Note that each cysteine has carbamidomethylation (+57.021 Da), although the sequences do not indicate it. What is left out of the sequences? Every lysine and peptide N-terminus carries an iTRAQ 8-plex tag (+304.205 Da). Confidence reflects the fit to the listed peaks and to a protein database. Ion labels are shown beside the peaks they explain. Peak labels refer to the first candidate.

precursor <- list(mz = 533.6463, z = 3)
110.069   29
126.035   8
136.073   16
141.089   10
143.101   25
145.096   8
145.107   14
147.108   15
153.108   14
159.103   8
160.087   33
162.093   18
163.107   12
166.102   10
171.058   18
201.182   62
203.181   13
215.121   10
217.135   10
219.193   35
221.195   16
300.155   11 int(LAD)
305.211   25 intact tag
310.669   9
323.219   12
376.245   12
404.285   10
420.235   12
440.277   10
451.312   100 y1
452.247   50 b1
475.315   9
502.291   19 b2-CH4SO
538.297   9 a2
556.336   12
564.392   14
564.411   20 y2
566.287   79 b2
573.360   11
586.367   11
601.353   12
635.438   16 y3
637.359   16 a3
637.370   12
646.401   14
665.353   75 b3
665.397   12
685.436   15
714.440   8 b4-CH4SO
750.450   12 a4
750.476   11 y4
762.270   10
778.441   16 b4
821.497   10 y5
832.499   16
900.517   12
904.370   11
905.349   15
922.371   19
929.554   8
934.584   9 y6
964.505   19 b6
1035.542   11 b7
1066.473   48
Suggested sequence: M(ox)NVLADALK
Conf.: 99%
Formula: C56[13C]14H123N17[15N]2O20S
Calculated monoisotopic mass: 1597.9323 Da
Precursor error: -9.5 ppm
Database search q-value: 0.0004
Order not shown by the fragments: none

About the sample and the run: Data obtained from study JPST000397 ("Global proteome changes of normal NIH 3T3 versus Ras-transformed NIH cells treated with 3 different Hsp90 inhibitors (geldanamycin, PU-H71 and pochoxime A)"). The sample was obtained from Mus musculus. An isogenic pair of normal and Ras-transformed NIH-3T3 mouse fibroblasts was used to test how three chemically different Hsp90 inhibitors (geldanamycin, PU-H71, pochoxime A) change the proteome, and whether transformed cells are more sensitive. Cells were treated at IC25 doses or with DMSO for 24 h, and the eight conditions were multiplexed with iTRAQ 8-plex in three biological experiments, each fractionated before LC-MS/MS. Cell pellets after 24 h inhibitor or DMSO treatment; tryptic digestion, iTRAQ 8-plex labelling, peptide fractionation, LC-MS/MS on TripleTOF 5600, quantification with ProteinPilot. The sample: material: cultured fibroblast cells; time: 24 h treatment; medium: DMEM with 10% fetal bovine serum; mixed in run: normal NIH-3T3 and Ras-transformed NIH-3T3 cells treated with vehicle (DMSO), geldanamycin, PU-H71 or pochoxime A. Enzyme used for proteolysis: trypsin. Instrument for these spectra: TripleTOF 5600.